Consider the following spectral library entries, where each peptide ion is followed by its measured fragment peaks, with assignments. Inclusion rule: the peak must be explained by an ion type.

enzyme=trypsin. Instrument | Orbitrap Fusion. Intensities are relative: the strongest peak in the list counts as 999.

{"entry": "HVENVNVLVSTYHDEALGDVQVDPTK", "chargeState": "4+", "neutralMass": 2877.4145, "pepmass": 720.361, "mass": [171.112, 185.164, 187.107, 199.108, 209.139, 213.158, 215.103, 228.134, 237.134, 248.158, 253.093, 290.146, 314.169, 327.199, 343.160, 345.212, 347.168, 348.166, 396.703, 442.228, 460.239, 480.218, 559.309, 579.288, 669.350, 670.344, 687.363, 693.329, 762.368, 786.440, 792.395, 868.901, 901.458, 904.424, 905.479, 958.479, 987.483, 1071.564, 1386.673], "int": [86, 163, 101, 78, 196, 73, 158, 54, 344, 49, 47, 69, 92, 65, 85, 999, 153, 81, 229, 69, 275, 448, 278, 394, 97, 191, 254, 844, 79, 176, 658, 70, 174, 98, 306, 203, 164, 71, 165], "label": ["internal LG", "internal VL-CO", "internal VS", "internal PT", "a2", "internal VL", "internal DV", "internal VQ", "b2", "y2", "internal HD", "b5++", "internal EAL", "y3-H2O", "internal VEN", "y3", "b6++", "b3-H2O", "b7++", "y4-H2O", "y4", "b4", "y5", "b5", "y6-H2O", "y6-NH3", "y6", "b6", "y14++", "y7", "b7", "b15++", "y8", "b16++", "b8", "y9", "y18++", "y10", "y13"]}
Match probability: 99%